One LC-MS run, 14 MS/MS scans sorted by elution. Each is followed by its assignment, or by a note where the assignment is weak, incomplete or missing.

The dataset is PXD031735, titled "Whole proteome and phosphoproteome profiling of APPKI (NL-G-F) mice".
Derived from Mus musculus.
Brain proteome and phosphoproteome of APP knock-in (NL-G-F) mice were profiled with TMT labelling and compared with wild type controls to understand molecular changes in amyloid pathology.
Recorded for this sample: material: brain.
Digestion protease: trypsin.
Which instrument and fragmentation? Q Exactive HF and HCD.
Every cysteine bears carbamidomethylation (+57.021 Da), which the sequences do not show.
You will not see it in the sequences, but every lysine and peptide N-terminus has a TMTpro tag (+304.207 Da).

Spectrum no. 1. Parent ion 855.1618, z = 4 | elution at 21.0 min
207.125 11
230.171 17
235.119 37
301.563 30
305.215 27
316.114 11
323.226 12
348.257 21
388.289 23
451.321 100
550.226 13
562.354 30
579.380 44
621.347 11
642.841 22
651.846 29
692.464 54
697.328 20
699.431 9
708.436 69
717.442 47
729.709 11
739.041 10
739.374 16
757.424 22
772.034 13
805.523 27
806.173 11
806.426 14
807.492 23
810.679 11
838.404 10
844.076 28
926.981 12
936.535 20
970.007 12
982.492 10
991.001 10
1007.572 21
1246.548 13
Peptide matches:
* RRTQS[Phospho]S[Phospho]GQDGRPQEEPHAEDLQK, 40%
* RRT[Phospho]QS[Phospho]SGQDGRPQEEPHAEDLQK, 25%
* RRT[Phospho]QSS[Phospho]GQDGRPQEEPHAEDLQK, 25%
Same sequence; the site is what is uncertain.
Interpreted peaks (top candidate): intact tag = 305.215, AED internal = 316.114, y1 = 451.321, PHAED internal = 550.226, y2-NH3 = 562.354, y2 = 579.380, y8++ = 621.347, y3 = 692.464, y4 = 807.492, y5 = 936.535, y6 = 1007.572

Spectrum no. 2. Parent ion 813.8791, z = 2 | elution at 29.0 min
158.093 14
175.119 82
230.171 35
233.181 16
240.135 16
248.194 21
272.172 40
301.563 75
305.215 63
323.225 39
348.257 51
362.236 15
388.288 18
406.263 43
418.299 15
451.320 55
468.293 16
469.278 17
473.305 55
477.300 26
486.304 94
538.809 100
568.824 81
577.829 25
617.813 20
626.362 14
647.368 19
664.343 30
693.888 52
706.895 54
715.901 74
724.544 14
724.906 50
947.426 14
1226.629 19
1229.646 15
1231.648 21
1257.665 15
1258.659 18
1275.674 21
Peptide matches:
* TATS[Phospho]ASAS[Phospho]PTLR, 40%
* TATSAS[Phospho]AS[Phospho]PTLR, 40%
* TAT[Phospho]SASAS[Phospho]PTLR, 15%
Same sequence; the site is what is uncertain.
Interpreted peaks (top candidate): y1-NH3 = 158.093, y1 = 175.119, intact tag = 305.215, b1 = 406.263, y4-H2O = 468.293, y4-NH3 = 469.278, b2 = 477.300, y4 = 486.304, y6-H3PO4 = 626.362, b4-H3PO4 = 647.368

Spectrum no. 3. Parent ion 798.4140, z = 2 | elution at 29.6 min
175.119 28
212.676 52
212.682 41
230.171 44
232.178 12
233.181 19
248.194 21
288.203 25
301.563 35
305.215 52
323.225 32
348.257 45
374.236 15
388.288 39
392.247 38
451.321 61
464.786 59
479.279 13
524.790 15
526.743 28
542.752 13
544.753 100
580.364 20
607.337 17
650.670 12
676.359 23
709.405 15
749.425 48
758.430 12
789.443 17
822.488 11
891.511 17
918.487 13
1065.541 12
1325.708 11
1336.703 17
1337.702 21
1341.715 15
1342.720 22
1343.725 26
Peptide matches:
* SSQS[Phospho]LEEK, 99%
Formula: C52[13C]14H113N12[15N]4O26P; Calculated mass: 1594.8101 Da; Stretches of unproven order: none
Interpreted peaks: intact tag = 305.215, b1 = 392.247, y1 = 451.321, b2 = 479.279, y2 = 580.364, b3 = 607.337, b4-H3PO4 = 676.359, y3 = 709.405, parent-H3PO4++ = 749.425, b5-H3PO4 = 789.443, y4 = 822.488, y5-H3PO4 = 891.511, b6-H3PO4 = 918.487

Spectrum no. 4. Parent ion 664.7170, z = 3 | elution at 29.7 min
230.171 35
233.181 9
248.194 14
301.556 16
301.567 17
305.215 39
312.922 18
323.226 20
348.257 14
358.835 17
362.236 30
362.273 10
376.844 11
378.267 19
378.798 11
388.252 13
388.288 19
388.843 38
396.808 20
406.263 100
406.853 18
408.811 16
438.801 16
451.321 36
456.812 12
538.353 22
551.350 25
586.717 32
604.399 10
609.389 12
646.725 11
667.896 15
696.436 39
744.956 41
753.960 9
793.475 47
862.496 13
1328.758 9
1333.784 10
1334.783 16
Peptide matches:
* TPPKS[Phospho]PSASK, 99%
Formula: C67[13C]21H150N15[15N]6O27P; Calculated mass: 1991.1274 Da; Stretches of unproven order: P2-S5, P6-S7
Interpreted peaks: intact tag = 305.215, a1 = 378.267, b1 = 406.263, y1 = 451.321, y2 = 538.353, b5-H3PO4++ = 551.350, y3 = 609.389, y8-H3PO4++ = 696.436, y9-H3PO4++ = 744.956, y5 = 793.475, y6-H3PO4 = 862.496

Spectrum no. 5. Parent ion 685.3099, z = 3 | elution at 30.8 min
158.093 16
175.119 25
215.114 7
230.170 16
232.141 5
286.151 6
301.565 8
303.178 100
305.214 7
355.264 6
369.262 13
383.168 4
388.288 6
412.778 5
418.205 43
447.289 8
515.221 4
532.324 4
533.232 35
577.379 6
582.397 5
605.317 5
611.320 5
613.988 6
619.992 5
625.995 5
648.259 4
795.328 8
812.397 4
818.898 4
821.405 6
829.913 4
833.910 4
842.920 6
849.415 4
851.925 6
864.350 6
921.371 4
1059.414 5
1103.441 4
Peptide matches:
* KSS[Phospho]TS[Phospho]FDDDAGR, 75%
* KSS[Phospho]T[Phospho]SFDDDAGR, 10%
* KSST[Phospho]S[Phospho]FDDDAGR, 10%
* KS[Phospho]STS[Phospho]FDDDAGR, 5%
Same sequence; the site is what is uncertain.
Interpreted peaks (top candidate): y1-NH3 = 158.093, y1 = 175.119, y2-NH3 = 215.114, y2 = 232.141, y3-NH3 = 286.151, y3 = 303.178, intact tag = 305.214, b1++ = 369.262, b2++ = 412.778, y4 = 418.205, b3-H3PO4++ = 447.289, y5-H2O = 515.221, y5 = 533.232, y6 = 648.259, y7 = 795.328, y8-H3PO4 = 864.350

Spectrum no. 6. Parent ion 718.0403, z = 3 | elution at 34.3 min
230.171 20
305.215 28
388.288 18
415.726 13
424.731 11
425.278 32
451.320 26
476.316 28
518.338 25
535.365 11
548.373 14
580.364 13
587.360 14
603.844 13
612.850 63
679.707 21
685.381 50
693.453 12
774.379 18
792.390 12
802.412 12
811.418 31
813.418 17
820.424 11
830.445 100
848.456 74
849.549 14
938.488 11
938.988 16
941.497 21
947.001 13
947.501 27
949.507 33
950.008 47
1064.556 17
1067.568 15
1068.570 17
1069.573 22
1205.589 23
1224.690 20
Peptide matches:
* GRS[Phospho]QDYPDRLEK, 99%
Formula: C77[13C]14H149N22[15N]4O31P; Calculated mass: 2151.0971 Da; Stretches of unproven order: G1-R2, S3-D5, Y6-D8
Interpreted peaks: intact tag = 305.215, b5-H3PO4++ = 415.726, y4++ = 425.278, y1 = 451.320, b2 = 518.338, y2 = 580.364, b3-H3PO4 = 587.360, y7-H2O++ = 603.844, y7++ = 612.850, parent-H3PO4+++ = 685.381, y3 = 693.453, b11-H3PO4++ = 802.412, b5-H3PO4 = 830.445, y4 = 849.549, b8-H3PO4 = 1205.589, y7 = 1224.690

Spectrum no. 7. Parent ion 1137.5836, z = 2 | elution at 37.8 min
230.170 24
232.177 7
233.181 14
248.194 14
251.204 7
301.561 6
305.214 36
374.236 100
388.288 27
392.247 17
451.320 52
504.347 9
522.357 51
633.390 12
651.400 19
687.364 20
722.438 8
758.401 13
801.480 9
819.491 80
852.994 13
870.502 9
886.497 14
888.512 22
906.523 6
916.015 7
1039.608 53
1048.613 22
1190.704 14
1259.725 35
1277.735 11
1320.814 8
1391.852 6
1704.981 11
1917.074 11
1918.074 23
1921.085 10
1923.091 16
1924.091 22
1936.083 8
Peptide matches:
* S[Phospho]PSEAKS[Phospho]PAEAK, 98%
Formula: C74[13C]21H161N17[15N]6O35P2; Calculated mass: 2273.1527 Da; Stretches of unproven order: S1-S7
Interpreted peaks: intact tag = 305.214, y1 = 451.320, y2-H2O = 504.347, y2 = 522.357, y3-H2O = 633.390, y3 = 651.400, b4-H3PO4 = 687.364, y4 = 722.438, b5-H3PO4 = 758.401, y5-H2O = 801.480, y5 = 819.491, y11-H3PO4++ = 852.994, y6-H3PO4 = 888.512, b6-H3PO4 = 1190.704, y7-H3PO4 = 1320.814, y8-H3PO4 = 1391.852, y11-H3PO4 = 1704.981

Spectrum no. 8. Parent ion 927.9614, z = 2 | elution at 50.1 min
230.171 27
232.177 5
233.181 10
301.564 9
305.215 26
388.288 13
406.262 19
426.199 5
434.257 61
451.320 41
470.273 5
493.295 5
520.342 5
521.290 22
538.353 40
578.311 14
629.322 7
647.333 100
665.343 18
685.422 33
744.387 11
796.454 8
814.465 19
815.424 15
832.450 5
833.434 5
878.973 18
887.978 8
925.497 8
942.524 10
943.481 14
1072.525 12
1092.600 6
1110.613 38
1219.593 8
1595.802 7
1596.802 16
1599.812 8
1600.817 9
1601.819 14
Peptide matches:
* ESGS[Phospho]PAQEFSK, 99%
Formula: C65[13C]14H126N15[15N]4O29P; Calculated mass: 1853.9058 Da; Stretches of unproven order: P5-A6
Interpreted peaks: intact tag = 305.215, a1 = 406.262, PAQE internal = 426.199, b1 = 434.257, y1 = 451.320, a2 = 493.295, y2-H2O = 520.342, b2 = 521.290, y2 = 538.353, b3 = 578.311, b4-H3PO4 = 647.333, y3 = 685.422, b5-H3PO4 = 744.387, y4-H2O = 796.454, y4 = 814.465, b6-H3PO4 = 815.424, parent-H3PO4++ = 878.973, y5-NH3 = 925.497, y5 = 942.524, b7-H3PO4 = 943.481, b8-H3PO4 = 1072.525, y7-H2O = 1092.600, y7 = 1110.613, b9-H3PO4 = 1219.593

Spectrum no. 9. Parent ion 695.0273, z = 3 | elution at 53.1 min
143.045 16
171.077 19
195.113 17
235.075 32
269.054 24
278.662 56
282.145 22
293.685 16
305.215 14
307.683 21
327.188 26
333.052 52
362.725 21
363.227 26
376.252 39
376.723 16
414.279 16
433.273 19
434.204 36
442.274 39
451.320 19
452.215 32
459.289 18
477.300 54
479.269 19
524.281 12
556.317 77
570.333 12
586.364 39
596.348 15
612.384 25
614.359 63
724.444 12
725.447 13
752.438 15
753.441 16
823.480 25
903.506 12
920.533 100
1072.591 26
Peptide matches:
* ATHPPSST[Phospho]PPNPLLNR, 50%
* ATHPPSS[Phospho]TPPNPLLNR, 20%
* ATHPPS[Phospho]STPPNPLLNR, 15%
Same sequence; the site is what is uncertain.
Interpreted peaks (top candidate): PPS internal = 282.145, intact tag = 305.215, b3++ = 307.683, b1 = 376.252, b2-H2O = 459.289, b2 = 477.300, a3 = 586.364, b3-H2O = 596.348, y5 = 612.384, b3 = 614.359, y7 = 823.480, y8-NH3 = 903.506, y8 = 920.533

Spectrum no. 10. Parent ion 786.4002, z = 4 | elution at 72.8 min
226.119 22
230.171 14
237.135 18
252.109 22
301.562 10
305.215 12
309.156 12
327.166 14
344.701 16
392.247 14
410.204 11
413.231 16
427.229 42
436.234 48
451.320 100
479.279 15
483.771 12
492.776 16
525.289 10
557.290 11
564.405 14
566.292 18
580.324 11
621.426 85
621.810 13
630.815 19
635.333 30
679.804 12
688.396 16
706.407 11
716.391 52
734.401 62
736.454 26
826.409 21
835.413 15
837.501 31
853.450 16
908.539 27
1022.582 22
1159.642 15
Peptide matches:
* SSSS[Phospho]VHLM[Oxidation]EPQTTVVHNATDGIK, 50%
* SSS[Phospho]SVHLM[Oxidation]EPQTTVVHNATDGIK, 45%
Same sequence; the site is what is uncertain.
Interpreted peaks (top candidate): PQ internal = 226.119, VH internal = 237.135, HN internal = 252.109, intact tag = 305.215, PQT-H2O internal = 309.156, PQT internal = 327.166, b1 = 392.247, b6-H3PO4++ = 436.234, y1 = 451.320, b2 = 479.279, b7-H3PO4++ = 492.776, y2 = 564.405, b8-H3PO4++ = 566.292, y8++ = 580.324, y3 = 621.426, b9-H3PO4++ = 630.815, b4-H3PO4 = 635.333, b9++ = 679.804, b5-H3PO4 = 734.401, y4 = 736.454, y5 = 837.501, y6 = 908.539, y7 = 1022.582, y8 = 1159.642

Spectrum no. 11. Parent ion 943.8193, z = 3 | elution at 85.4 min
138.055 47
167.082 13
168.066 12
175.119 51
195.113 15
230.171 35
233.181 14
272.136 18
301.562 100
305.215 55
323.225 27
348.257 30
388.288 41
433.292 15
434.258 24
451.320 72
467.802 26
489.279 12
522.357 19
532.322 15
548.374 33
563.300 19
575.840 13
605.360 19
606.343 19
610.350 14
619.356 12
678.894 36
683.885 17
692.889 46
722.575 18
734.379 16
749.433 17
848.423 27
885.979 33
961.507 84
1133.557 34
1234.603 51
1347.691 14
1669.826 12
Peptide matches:
* KQS[Phospho]ESSFITGDINSSASLNR, 98%
Formula: C104[13C]14H196N29[15N]4O44P; Calculated mass: 2828.4203 Da; Stretches of unproven order: K1-Q2, S3-F7, G10-D11, S14-A16, S17-N19
Interpreted peaks: y1 = 175.119, y2-NH3 = 272.136, intact tag = 305.215, b2++ = 433.292, b3-H3PO4++ = 467.802, y4 = 489.279, b4-H3PO4++ = 532.322, b5-H3PO4++ = 575.840, b6-H3PO4++ = 619.356, b7-H3PO4++ = 692.889, y7 = 734.379, b8-H3PO4++ = 749.433, y8 = 848.423, b11-H3PO4++ = 885.979, y9 = 961.507, y11 = 1133.557, y12 = 1234.603, y13 = 1347.691

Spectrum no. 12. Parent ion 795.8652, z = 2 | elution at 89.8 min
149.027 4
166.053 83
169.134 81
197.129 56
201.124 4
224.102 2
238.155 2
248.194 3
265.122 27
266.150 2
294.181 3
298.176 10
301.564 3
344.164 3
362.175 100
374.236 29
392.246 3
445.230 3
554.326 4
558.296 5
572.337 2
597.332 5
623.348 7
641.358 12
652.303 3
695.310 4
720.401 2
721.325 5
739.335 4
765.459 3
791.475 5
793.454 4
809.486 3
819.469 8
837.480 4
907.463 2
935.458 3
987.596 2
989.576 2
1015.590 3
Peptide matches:
* S[Phospho]PTS[Phospho]PVPVPVM[Oxidation], 65%
* SPT[Phospho]S[Phospho]PVPVPVM[Oxidation], 35%
Same sequence; the site is what is uncertain.
Interpreted peaks (top candidate): y1 = 166.053, PV-CO internal = 169.134, PV internal = 197.129, y2-CH4SO = 201.124, y2 = 265.122, PVP internal = 294.181, y3-CH4SO = 298.176, y3-H2O = 344.164, y3 = 362.175, y5 = 558.296, b3-H3PO4 = 572.337, b3-H2O = 652.303, b4-H3PO4 = 739.335, b6-H3PO4 = 935.458

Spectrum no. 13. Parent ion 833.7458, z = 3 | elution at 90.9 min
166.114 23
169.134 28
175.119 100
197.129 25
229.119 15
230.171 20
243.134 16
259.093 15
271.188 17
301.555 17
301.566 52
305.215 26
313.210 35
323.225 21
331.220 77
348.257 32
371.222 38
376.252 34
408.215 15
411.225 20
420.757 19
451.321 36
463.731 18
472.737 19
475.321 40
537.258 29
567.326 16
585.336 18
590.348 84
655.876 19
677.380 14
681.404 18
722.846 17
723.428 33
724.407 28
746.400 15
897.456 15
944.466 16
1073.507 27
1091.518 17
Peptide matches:
* AVDSS[Phospho]SEEIEVEVPVVDRR, 60%
* AVDSSS[Phospho]EEIEVEVPVVDRR, 35%
Same sequence; the site is what is uncertain.
Interpreted peaks (top candidate): y2++ = 166.114, VP-CO internal = 169.134, y1 = 175.119, VP internal = 197.129, EV internal = 229.119, EI internal = 243.134, EE internal = 259.093, intact tag = 305.215, y2-H2O = 313.210, y2 = 331.220, a1 = 348.257, y6++ = 371.222, b1 = 376.252, PVVD internal = 411.225, y7++ = 420.757, b2 = 475.321, PVVDR internal = 567.326, b3 = 590.348, y11++ = 655.876, b4 = 677.380, y6-H2O = 723.428, y6-NH3 = 724.407, b5-H3PO4 = 746.400, b8-H3PO4 = 1091.518

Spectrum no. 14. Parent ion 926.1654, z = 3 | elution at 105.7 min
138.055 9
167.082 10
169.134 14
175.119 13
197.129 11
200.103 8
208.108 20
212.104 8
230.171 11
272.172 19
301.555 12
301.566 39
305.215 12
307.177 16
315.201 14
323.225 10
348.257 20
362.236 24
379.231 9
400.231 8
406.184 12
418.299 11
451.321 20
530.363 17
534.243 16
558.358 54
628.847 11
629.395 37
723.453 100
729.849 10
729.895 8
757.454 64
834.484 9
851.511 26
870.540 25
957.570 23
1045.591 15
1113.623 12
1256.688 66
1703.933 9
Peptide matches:
* GPVAQLSSS[Phospho]PVLPNGHQPLLQPR, 75%
* GPVAQLSS[Phospho]SPVLPNGHQPLLQPR, 25%
Same sequence; the site is what is uncertain.
Interpreted peaks (top candidate): PV-CO internal = 169.134, y1 = 175.119, PV internal = 197.129, AQ internal = 200.103, PN internal = 212.104, y2 = 272.172, intact tag = 305.215, b1 = 362.236, y3 = 400.231, PNGH internal = 406.184, a3 = 530.363, PNGHQ internal = 534.243, b3 = 558.358, y11++ = 628.847, b4 = 629.395, y6 = 723.453, b5 = 757.454, y7-NH3 = 834.484, y7 = 851.511, b6 = 870.540, b7 = 957.570, y9 = 1045.591, b9-H3PO4 = 1113.623, y11 = 1256.688